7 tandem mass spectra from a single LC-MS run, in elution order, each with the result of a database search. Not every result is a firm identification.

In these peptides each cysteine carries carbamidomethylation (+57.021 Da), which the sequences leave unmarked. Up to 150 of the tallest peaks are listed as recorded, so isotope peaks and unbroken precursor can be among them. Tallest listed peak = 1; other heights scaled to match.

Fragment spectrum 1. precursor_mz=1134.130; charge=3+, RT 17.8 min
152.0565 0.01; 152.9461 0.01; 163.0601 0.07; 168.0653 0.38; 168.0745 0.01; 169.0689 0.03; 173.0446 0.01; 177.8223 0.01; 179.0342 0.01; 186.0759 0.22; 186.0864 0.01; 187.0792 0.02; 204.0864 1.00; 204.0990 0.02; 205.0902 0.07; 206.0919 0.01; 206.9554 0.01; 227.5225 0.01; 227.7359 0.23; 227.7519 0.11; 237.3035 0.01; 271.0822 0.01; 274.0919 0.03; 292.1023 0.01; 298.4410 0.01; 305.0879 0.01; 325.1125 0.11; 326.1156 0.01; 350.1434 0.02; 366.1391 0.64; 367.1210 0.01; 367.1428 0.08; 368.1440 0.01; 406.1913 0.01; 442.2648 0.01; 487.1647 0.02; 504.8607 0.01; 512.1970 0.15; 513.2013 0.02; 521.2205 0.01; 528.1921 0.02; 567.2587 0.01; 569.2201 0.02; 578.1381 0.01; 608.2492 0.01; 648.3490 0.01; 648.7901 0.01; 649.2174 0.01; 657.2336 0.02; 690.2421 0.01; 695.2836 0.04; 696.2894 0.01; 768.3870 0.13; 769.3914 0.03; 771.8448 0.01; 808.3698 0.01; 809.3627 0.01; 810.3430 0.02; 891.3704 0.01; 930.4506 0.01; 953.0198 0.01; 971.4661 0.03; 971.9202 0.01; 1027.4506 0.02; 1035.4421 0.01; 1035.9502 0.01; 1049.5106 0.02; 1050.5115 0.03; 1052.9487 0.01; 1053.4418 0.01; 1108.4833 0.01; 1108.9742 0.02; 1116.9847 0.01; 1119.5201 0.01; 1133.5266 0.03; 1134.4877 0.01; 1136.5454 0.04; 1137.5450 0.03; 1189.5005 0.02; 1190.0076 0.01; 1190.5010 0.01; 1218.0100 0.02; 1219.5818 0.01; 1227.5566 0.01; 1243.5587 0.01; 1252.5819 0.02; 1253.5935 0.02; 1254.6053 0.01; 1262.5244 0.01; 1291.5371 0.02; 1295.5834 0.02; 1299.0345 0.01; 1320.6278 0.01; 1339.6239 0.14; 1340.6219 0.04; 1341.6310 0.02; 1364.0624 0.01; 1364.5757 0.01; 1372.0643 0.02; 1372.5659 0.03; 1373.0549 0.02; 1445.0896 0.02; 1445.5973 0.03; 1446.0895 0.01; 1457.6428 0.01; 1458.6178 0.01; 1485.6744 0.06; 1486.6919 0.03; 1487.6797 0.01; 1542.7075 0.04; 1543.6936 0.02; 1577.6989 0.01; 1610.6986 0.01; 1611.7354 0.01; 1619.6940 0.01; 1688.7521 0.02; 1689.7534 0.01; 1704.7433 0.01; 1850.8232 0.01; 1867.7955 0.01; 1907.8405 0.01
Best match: ITN[Glycan:HexNAc5Hex5Fuc1NeuAc1]ISSDDSGK isolated at M+1 (confidence 90%)
Molecular formula: C132H219N19O83 | Intensity explained: 65% | Measured neutral mass: 3399.368 Da (M+1 peak)
Annotation:
HexNAc 204.0864
HexHexNAc 366.1391
HexNAc-2H2O 168.0653
HexNAc-H2O 186.0759
HexHexNAcFuc 512.1970
Y1+ 1339.6239
HexHexNAc isotope 367.1428
HexNAc isotope 205.0902
Y1+Fuc+ 1485.6744
Y0+ 1136.5454
Y1+ isotope 1340.6219
y7+ 695.2836
Y2+ 1542.7075
Y0+ isotope 1137.5450
HexNAc-2H2O isotope 169.0689
NeuAc-H2O 274.0919
Y2+Fuc+ 1688.7521
HexNAc-H2O isotope 187.0792
HexHexNAcFuc isotope 513.2013
HexHexNAcNeuAc 657.2336
Hex2HexNAc 528.1921
Y1+ 2nd isotope 1341.6310
y6+ 608.2492
NeuAc 292.1023
y8+ 808.3698
Y2+Fuc+ isotope 1689.7534
Y3+ 1704.7433
y4+ 406.1913
HexHexNAc 2nd isotope 368.1440
b4+ 442.2648
Y2++ 771.8448
HexNAc 2nd isotope 206.0919
y7+ isotope 696.2894

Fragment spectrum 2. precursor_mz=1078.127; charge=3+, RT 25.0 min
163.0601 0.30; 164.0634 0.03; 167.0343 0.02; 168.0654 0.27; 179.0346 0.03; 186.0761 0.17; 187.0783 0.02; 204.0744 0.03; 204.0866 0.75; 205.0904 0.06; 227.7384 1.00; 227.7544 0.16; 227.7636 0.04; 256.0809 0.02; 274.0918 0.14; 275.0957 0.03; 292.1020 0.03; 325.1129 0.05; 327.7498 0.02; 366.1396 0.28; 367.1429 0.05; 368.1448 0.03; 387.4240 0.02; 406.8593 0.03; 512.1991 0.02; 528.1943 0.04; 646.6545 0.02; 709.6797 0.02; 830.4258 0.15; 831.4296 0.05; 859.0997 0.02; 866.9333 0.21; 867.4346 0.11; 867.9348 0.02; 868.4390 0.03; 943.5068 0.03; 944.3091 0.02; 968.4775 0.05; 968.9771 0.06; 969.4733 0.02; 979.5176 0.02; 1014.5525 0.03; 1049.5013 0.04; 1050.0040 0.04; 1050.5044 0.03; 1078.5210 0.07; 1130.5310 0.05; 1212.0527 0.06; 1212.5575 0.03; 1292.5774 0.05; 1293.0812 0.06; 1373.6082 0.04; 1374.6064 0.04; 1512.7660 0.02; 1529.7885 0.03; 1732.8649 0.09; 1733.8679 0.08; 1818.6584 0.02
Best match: VNSSQALPVDGSEVK plus an N-glycan near 1703 Da; its composition is open (confidence 90%)
Measured neutral mass: 3231.359 Da
Annotation:
HexNAc 204.0866
HexHexNAc 366.1396
HexNAc-2H2O 168.0654
Y1++ 866.9333
HexNAc-H2O 186.0761
y8+ 830.4258
Y1++ isotope 867.4346
Y1+ 1732.8649
Y1+ isotope 1733.8679
HexNAc isotope 205.0904
Y2++ isotope 968.9771
y8+ isotope 831.4296
Y4++ 1130.5310
Y2++ 968.4775
HexHexNAc isotope 367.1429
Hex2HexNAc 528.1943
Y3++ 1049.5013
Y3++ isotope 1050.0040
y10+ 1014.5525
Y0+ 1529.7885
Y3++ 2nd isotope 1050.5044
y9+ 943.5068
Y1++ 3rd isotope 868.4390
HexNAc-H2O isotope 187.0783
Y2++ 2nd isotope 969.4733
Y1++ 2nd isotope 867.9348

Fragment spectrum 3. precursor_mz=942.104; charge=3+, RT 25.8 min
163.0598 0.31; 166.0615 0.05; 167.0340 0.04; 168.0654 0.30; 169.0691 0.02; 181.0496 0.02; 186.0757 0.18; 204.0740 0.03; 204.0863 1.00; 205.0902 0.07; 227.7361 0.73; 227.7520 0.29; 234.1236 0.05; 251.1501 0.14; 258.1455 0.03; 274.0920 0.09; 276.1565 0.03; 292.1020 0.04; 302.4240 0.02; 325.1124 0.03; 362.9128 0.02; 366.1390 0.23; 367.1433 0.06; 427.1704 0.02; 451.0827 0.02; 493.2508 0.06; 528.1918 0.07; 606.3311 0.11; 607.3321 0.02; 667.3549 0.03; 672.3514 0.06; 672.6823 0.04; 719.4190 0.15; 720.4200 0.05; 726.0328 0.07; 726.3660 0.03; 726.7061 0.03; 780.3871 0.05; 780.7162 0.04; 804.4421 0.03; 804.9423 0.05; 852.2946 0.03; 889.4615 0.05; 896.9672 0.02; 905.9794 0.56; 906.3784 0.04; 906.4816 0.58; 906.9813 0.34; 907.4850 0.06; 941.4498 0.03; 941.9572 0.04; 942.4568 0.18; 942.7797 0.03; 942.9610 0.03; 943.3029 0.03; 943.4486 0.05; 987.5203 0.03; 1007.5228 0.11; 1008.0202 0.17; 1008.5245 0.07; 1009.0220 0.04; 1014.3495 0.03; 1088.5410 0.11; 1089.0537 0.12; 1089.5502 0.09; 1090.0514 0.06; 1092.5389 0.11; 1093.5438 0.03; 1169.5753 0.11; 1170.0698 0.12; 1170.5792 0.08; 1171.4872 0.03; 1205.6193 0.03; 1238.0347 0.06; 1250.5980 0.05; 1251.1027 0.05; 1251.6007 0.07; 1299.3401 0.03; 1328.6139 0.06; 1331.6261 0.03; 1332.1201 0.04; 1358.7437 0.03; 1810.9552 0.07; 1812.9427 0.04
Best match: LHNQLLPNTTTVEK plus an N-glycan near 1216 Da; its composition is open (confidence 90%)
Measured neutral mass: 2823.290 Da
Annotation:
HexNAc 204.0863
Y1++ isotope 906.4816
Y1++ 905.9794
Y1++ 2nd isotope 906.9813
HexNAc-2H2O 168.0654
HexHexNAc 366.1390
HexNAc-H2O 186.0757
Y2++ isotope 1008.0202
b6+ 719.4190
b2+ 251.1501
Y4++ isotope 1170.0698
Y4++ 1169.5753
b5+ 606.3311
Y3++ 1088.5410
Y2++ 1007.5228
Y4++ 2nd isotope 1170.5792
Y5++ 2nd isotope 1251.6007
Y2++ 2nd isotope 1008.5245
Y1+ 1810.9552
Y3+++ 726.0328
Hex2HexNAc 528.1918
HexNAc isotope 205.0902
Y1++ 3rd isotope 907.4850
b4+ 493.2508
HexHexNAc isotope 367.1433
Y0++ isotope 804.9423
y8+ 889.4615
Y5++ 1250.5980
Y5++ isotope 1251.1027
b6+ isotope 720.4200
Y2++ 3rd isotope 1009.0220
Y3+++ isotope 726.3660
y2+ 276.1565
Y0++ 804.4421
y2-H2O+ 258.1455
Y3+++ 2nd isotope 726.7061
HexNAc-2H2O isotope 169.0691
b5+ isotope 607.3321

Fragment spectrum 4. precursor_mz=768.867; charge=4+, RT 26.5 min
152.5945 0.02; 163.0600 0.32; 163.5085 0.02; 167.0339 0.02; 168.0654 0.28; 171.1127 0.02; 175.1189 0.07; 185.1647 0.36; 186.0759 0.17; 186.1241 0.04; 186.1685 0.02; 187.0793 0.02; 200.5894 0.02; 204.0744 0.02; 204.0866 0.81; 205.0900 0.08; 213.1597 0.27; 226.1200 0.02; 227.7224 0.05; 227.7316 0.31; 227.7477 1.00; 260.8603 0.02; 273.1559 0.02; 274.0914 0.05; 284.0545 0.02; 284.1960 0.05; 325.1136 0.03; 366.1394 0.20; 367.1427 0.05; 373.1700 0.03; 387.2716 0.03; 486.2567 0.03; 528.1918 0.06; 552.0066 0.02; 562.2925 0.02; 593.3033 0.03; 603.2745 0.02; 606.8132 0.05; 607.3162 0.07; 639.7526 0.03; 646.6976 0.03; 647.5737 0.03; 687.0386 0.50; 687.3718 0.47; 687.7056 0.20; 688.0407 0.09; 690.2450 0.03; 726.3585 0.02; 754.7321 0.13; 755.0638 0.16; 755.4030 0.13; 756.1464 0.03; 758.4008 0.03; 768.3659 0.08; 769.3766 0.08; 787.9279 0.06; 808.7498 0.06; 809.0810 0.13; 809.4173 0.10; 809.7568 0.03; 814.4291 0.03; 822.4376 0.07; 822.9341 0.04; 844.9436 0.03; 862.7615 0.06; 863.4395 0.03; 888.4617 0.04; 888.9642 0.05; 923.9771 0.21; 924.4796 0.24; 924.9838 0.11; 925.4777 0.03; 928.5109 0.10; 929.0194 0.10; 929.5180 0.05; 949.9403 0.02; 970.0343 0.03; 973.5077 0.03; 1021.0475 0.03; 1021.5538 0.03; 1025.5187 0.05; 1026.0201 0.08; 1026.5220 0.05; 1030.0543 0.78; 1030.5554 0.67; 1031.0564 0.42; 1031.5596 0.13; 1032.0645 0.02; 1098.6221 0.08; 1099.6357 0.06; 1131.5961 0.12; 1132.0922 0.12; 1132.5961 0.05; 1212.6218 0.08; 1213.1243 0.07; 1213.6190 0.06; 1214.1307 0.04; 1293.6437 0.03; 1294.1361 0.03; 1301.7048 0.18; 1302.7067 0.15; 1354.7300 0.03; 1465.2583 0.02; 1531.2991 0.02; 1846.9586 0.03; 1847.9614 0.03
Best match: IVASDSGKPSLN[Glycan:HexNAc2Hex5]QTALVR (confidence 90%)
Molecular formula: C125H214N26O62 | Intensity explained: 65% | Measured neutral mass: 3071.439 Da
Annotation:
HexNAc 204.0866
Y1++ 1030.0543
Y1++ isotope 1030.5554
Y1+++ 687.0386
Y1+++ isotope 687.3718
Y1++ 2nd isotope 1031.0564
a2+ 185.1647
HexNAc-2H2O 168.0654
b2+ 213.1597
Y1+++ 2nd isotope 687.7056
HexHexNAc 366.1394
HexNAc-H2O 186.0759
Y2+++ isotope 755.0638
Y2+++ 2nd isotope 755.4030
Y1++ 3rd isotope 1031.5596
Y3+++ isotope 809.0810
Y2+++ 754.7321
Y2++ isotope 1132.0922
Y2++ 1131.5961
Y0++ 928.5109
Y0++ isotope 929.0194
Y3+++ 2nd isotope 809.4173
Y1+++ 3rd isotope 688.0407
HexNAc isotope 205.0900
Y3++ 1212.6218
y10+ 1098.6221
Y3++ isotope 1213.1243
y1+ 175.1189
y16++ 822.4376
Y3+++ 808.7498
Y4+++ 862.7615
Hex2HexNAc 528.1918
Y3++ 2nd isotope 1213.6190
Y0++ 2nd isotope 929.5180
Y2++ 2nd isotope 1132.5961
b3+ 284.1960
HexHexNAc isotope 367.1427
Y3++++ 606.8132
Y3++ 3rd isotope 1214.1307
y16++ isotope 822.9341
int. GK 186.1241
Y3+++ 3rd isotope 809.7568
Y4++ isotope 1294.1361
b5+ 486.2567
Y4++ 1293.6437
y3+ 387.2716
b8+ 758.4008
int. VASD 373.1700
HexNAc-H2O isotope 187.0793
int. SGK 273.1559
a2+ isotope 186.1685
int. VA 171.1127

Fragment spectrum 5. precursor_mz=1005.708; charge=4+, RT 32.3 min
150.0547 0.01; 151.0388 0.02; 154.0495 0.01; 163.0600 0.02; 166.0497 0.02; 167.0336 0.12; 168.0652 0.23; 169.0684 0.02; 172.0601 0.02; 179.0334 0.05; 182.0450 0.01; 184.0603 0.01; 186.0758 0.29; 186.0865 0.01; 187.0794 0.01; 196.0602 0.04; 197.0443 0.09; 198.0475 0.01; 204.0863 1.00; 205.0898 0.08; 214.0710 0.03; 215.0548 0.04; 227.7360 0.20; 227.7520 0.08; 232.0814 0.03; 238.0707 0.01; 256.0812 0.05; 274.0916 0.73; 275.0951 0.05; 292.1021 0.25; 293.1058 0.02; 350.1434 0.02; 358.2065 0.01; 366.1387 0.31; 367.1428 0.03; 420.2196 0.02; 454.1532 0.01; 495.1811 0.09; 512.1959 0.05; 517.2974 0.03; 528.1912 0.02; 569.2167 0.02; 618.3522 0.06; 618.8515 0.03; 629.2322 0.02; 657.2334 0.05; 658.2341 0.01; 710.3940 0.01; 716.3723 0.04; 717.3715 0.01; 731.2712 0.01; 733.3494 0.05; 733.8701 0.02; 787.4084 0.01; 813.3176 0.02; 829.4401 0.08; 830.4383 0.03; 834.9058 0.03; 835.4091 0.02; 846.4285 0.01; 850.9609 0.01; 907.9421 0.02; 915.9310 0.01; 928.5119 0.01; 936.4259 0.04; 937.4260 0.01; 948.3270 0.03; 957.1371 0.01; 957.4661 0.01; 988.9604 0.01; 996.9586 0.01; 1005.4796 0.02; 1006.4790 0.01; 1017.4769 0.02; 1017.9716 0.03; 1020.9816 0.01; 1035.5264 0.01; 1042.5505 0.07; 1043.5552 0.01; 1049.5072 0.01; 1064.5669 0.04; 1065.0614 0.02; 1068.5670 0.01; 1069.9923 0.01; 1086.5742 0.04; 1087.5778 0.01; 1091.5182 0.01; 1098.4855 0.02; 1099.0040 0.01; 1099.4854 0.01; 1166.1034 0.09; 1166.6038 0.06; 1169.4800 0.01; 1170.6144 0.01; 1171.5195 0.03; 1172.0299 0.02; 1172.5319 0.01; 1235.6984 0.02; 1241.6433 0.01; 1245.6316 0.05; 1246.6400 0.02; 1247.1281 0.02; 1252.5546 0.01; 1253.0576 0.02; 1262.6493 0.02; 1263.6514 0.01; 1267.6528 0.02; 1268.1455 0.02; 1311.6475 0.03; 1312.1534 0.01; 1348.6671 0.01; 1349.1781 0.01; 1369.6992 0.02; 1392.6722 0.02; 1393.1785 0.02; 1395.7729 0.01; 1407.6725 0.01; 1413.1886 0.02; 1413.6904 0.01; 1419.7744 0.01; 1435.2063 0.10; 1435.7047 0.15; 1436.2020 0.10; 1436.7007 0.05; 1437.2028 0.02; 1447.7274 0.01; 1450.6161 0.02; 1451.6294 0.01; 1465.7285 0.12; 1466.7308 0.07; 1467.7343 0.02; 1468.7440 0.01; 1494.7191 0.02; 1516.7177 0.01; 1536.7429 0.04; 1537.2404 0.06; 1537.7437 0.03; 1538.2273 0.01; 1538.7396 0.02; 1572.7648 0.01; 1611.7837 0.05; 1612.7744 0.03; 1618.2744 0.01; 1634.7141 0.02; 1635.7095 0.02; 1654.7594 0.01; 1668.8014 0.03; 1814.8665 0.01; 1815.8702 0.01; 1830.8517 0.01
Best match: no confident match
Measured neutral mass: 4018.803 Da

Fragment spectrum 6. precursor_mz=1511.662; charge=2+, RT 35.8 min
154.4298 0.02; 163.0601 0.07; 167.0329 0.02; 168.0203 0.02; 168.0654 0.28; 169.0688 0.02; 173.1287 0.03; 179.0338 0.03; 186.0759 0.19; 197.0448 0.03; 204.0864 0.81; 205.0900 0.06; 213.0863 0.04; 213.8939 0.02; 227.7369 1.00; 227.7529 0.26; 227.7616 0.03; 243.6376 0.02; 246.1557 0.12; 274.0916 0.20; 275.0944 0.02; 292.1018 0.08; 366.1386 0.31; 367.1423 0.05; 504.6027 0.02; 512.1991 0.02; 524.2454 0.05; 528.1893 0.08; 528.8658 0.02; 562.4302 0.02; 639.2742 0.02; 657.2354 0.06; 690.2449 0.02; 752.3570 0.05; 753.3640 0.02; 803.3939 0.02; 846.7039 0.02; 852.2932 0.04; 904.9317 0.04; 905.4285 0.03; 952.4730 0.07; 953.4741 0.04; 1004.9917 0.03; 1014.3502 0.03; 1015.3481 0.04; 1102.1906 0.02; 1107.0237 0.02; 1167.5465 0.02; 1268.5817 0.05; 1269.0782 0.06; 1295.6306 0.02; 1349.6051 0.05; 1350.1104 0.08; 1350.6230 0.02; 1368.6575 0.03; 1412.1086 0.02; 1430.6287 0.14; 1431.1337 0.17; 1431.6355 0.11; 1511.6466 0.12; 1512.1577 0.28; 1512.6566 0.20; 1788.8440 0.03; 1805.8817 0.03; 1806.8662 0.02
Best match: no reliable match
Measured neutral mass: 3021.309 Da

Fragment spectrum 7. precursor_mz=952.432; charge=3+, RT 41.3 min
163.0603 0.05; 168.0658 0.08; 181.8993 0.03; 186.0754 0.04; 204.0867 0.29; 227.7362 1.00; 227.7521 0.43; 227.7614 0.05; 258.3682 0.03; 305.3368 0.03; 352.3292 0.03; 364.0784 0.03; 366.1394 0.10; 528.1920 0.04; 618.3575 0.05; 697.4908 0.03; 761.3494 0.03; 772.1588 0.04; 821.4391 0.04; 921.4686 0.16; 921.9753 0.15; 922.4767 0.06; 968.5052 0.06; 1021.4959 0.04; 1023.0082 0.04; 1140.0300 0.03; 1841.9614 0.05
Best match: no reliable match
Measured neutral mass: 2854.274 Da

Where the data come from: Enzymatic digestion was performed using trypsin. Fragmentation was done with HCD.